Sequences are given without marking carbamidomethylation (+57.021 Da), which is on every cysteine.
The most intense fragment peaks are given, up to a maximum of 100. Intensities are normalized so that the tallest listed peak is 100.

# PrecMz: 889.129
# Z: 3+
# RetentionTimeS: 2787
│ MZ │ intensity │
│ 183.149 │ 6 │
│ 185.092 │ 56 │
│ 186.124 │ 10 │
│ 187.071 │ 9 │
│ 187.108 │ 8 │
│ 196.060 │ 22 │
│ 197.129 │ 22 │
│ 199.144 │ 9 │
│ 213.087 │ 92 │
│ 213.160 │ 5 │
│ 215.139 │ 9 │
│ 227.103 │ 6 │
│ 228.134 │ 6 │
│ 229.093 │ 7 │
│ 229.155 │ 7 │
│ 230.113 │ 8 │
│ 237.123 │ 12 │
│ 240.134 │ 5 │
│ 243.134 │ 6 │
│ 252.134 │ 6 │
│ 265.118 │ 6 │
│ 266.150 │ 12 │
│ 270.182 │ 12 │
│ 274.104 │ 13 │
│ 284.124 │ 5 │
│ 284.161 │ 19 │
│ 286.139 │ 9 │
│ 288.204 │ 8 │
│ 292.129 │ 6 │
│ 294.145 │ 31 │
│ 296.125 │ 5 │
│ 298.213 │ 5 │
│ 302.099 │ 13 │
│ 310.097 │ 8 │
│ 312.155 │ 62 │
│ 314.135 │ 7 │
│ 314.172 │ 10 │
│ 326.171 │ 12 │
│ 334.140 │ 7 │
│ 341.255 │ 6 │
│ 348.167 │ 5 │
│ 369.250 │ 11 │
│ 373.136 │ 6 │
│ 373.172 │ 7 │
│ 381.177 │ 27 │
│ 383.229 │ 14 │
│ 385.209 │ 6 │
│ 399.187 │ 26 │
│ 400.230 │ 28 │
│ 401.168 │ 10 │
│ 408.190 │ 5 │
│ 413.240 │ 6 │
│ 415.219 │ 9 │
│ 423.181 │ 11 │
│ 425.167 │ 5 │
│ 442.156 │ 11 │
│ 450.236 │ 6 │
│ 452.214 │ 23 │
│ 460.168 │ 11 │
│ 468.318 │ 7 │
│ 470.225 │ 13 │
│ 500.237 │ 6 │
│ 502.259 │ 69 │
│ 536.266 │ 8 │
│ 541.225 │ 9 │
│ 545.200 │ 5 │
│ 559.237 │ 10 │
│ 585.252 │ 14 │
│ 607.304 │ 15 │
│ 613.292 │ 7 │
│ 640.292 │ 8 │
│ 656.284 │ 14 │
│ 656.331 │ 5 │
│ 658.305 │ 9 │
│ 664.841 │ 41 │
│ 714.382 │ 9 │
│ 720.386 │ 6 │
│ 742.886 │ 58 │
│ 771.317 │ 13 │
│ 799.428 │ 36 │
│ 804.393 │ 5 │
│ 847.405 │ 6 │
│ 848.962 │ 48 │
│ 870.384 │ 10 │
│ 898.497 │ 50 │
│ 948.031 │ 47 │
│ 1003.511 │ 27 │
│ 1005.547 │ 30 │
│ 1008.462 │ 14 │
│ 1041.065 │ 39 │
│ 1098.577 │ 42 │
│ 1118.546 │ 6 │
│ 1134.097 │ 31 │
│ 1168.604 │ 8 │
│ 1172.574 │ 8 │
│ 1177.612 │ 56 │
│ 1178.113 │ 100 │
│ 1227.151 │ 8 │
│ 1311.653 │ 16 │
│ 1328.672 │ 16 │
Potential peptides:
#1 DPVSADADVVVLGVPLDMATSGRPGAR (very high, 99%)
Formula: C113H189N33O39S
Monoisotopic mass: 2664.3541 Da
Bonds covered: 16 of 26
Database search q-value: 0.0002
From protein: Agmatinase (speB, A0A191W8A9)
Neutral mass: 2664.365 Da
Order taken from the database: D1-P2, P15-L16, M18-R23, P24-R27
What each peak is: 185.092 -> a2+ | 187.071 -> int AD | 187.108 -> int VS | 197.129 -> int PV | 199.144 -> int VV | 213.087 -> b2+ | 213.160 -> int VL | 270.182 -> int VLG | 274.104 -> int SAD | 284.161 -> a3+ | 286.139 -> int ADV | 294.145 -> b3-H2O+ | 298.213 -> int VVV | 302.099 -> int DAD | 312.155 -> b3+ | 314.172 -> int DVV | 326.171 -> int PLD | 369.250 -> int VVLG | 373.136 -> int ADAD | 373.172 -> int VSAD | 381.177 -> b4-H2O+ | 385.209 -> int ADVV | 399.187 -> b4+ | 400.230 -> y4+ | 401.168 -> int DADV | 413.240 -> int DVVV | 452.214 -> b5-H2O+ | 470.225 -> b5+ | 502.259 -> y10++ | 585.252 -> b6+ | 607.304 -> y12-H2O++ | 656.284 -> b7+ | 656.331 -> y13-NH3++ | 664.841 -> y13++ | 714.382 -> y14++ | 742.886 -> y15++ | 771.317 -> b8+ | 799.428 -> y16++ | 848.962 -> y17++ | 870.384 -> b9+ | 898.497 -> y18++ | 948.031 -> y19++ | 1003.511 -> y10+ | 1005.547 -> y20++ | 1041.065 -> y21++ | 1098.577 -> y22++ | 1118.546 -> y11+ | 1134.097 -> y23++ | 1168.604 -> y24-H2O++ | 1177.612 -> y24++ | 1178.113 -> y24++ 13C | 1227.151 -> y25++ | 1311.653 -> y13-NH3+ | 1328.672 -> y13+

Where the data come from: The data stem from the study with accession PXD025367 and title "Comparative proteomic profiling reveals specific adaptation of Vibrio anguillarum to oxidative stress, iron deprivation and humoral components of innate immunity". Source species: Vibrio anguillarum. The peptides come from proteins digested with trypsin. Spectra were recorded on Q Exactive using HCD fragmentation.